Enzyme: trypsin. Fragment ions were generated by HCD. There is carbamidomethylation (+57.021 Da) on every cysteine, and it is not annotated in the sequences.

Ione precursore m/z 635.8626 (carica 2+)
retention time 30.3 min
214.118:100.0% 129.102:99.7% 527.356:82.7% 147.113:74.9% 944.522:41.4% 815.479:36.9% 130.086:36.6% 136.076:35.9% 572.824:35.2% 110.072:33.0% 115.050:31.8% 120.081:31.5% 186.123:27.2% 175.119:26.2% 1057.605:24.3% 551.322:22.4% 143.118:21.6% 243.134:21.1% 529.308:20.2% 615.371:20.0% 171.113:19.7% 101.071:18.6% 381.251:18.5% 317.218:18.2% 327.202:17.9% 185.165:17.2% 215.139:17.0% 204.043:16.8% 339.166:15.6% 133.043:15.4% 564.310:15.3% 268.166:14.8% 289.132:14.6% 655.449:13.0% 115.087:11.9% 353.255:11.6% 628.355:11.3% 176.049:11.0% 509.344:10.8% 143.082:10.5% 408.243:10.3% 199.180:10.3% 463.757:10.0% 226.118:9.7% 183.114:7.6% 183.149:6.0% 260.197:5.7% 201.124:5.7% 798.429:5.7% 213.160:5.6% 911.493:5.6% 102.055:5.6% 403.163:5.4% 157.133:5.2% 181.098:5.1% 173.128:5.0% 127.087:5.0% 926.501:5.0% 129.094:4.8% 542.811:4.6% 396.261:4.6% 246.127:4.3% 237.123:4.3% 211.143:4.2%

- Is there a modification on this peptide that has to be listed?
  Yep: carbamylation on the N-terminus.

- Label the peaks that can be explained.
  147.11 = y1 +K; 260.20 = y2 +I; 317.22 = y3 +G; 527.36 = y5 +PL; 655.45 = y6 +K; 815.48 = y7 +C; 408.24 = y7²⁺; 944.52 = y8 +E; 1057.61 = y9 +L; 529.31 = y9²⁺; 115.05 = b1 +[Carbamyl]-A; 214.12 = b2 +V; 327.20 = b3 +L; 129.10 = y1-H2O; 130.09 = y1-NH3; 463.76 = y8-H2O²⁺; 186.12 = a2; 143.12 = int LG-CO; 171.11 = int LG; 183.15 = int PL-CO; 185.17 = int VL-CO; 211.14 = int PL; 213.16 = int VL; 215.14 = int LE-CO; 243.13 = int LE; 268.17 = int PLG; 289.13 = int CK; 381.25 = int PLGI; 396.26 = int KPLG; 403.16 = int LEC; 102.06 = imm. E; 133.04 = imm. C(cam)

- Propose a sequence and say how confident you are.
  [Carbamyl]-AVLECKPLGIK (confident)

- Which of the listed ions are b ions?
  b1, b2 and b3.